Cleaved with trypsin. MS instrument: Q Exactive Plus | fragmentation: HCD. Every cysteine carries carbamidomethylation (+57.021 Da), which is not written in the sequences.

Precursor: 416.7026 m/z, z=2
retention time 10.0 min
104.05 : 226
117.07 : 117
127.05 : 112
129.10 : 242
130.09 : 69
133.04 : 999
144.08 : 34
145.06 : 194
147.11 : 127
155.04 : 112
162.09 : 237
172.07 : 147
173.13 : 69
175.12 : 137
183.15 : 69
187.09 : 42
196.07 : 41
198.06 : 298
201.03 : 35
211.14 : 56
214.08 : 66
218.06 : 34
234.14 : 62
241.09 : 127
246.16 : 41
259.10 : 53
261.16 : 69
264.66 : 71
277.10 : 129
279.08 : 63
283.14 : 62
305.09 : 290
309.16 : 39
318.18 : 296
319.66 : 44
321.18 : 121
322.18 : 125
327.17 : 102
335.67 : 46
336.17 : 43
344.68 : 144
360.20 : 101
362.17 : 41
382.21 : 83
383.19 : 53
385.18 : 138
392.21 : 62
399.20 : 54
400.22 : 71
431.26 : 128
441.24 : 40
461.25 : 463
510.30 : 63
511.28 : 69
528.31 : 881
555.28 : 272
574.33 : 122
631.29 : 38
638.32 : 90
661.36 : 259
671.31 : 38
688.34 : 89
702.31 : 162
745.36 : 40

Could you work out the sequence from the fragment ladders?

At charge 2+, a precursor m/z of 416.7026 gives a neutral mass of 831.391 Da.

y-ion ladder, read starting at the C-terminus, from H2O plus a proton (19.018):
y1 147.11: +128.09 = K
y2 261.16: +114.05 = N
y3 318.18: +57.02 = G
y4 431.26: +113.08 = L/I
y5 528.31: +97.05 = P
y6 688.34: +160.03 = C(+57.02)
y7 745.36: +57.02 = G
MH+ - last y ion: 87.04 = S

b ladder as read from the N-terminus, with a proton (1.007) as the base:
b2 145.06: +144.05 = possibly G + S
b3 305.09: +160.03 = C(+57.02)

It matches SGCPLGNK, which is 831.391 Da by calculation. Caveat: nothing in these steps tells L from I.

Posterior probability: 0.99
Assigned peaks: 117.07 a2, 127.05 b2-H2O, 129.10 y1-H2O, 130.09 y1-NH3, 133.04 Imm-C(cam), 145.06 b2, 147.11 y1, 261.16 y2, 264.66 y5^2+, 277.10 a3, 305.09 b3, 318.18 y3, 344.68 y6^2+, 382.21 int PLGN, 431.26 y4, 511.28 y5-NH3, 528.31 y5, 671.31 y6-NH3, 688.34 y6, 745.36 y7
Probable second peptide in the scan: GNSLTNAR/2 at m/z 416.72, with 172.07 b2, 175.12 y1, 246.16 y2, 259.10 b3, 360.20 y3, 461.25 y4, 574.33 y5, 661.36 y6